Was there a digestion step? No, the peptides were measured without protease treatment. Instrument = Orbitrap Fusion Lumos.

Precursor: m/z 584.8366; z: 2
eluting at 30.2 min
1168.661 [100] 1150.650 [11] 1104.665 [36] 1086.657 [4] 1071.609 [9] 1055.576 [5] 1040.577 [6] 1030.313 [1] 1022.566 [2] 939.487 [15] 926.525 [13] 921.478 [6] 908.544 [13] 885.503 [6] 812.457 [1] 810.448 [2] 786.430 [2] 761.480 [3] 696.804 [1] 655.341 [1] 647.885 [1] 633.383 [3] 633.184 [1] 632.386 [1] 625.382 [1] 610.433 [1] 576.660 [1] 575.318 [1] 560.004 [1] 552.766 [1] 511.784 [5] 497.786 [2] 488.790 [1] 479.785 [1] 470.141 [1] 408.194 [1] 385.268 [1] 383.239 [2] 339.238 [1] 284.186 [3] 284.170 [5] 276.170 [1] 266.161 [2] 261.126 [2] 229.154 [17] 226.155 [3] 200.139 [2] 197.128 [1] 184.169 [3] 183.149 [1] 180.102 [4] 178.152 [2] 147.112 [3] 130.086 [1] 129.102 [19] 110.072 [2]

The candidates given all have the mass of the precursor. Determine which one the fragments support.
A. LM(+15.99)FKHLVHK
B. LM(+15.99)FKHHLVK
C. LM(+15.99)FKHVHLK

A, peptide LM(+15.99)FKHLVHK. Matched b and y ions per candidate: 13 for A, 9 for B and 9 for C.

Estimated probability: 99%
Explained peaks: 147.11 y(1); 284.17 y(2); 383.24 y(3); 633.38 y(5); 761.48 y(6); 908.54 y(7); 1055.58 y(8); 261.13 b(2); 408.19 b(3); 786.43 b(6); 885.50 b(7); 1022.57 b(8); 511.78 b(8)²⁺; 129.10 y(1)-H2O; 130.09 y(1)-NH3; 266.16 y(2)-H2O; 197.13 b(2)-CH4SO; 655.34 b(5)-H2O; 1168.66 parent; 110.07 immonium H